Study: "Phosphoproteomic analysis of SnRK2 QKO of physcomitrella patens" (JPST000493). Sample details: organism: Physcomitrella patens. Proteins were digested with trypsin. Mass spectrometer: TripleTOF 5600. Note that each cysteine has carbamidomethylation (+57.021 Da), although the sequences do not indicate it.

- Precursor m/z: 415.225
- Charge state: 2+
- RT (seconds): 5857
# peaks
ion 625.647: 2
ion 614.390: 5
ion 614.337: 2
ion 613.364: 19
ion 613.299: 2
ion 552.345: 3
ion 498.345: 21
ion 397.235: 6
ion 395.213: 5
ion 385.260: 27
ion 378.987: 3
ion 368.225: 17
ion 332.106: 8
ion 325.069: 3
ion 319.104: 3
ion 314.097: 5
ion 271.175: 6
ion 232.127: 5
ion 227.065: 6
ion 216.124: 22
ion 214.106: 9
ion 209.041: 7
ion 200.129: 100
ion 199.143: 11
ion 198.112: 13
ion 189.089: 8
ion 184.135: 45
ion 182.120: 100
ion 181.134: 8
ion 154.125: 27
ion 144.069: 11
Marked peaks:
385.260	y3 +PLR
498.345	y4 +L
613.364	y5 +D
332.106	b3 +DTD
271.175	y2-NH3
368.225	y3-NH3
314.097	b3-H2O
189.089	a2
Hits:
  DTDLPLR [95%]
PTMs: none; Formula: C35H60N10O13; Matched intensity: 22%; Bond coverage: 3 of 6; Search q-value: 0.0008; Neutral mass: 828.435 Da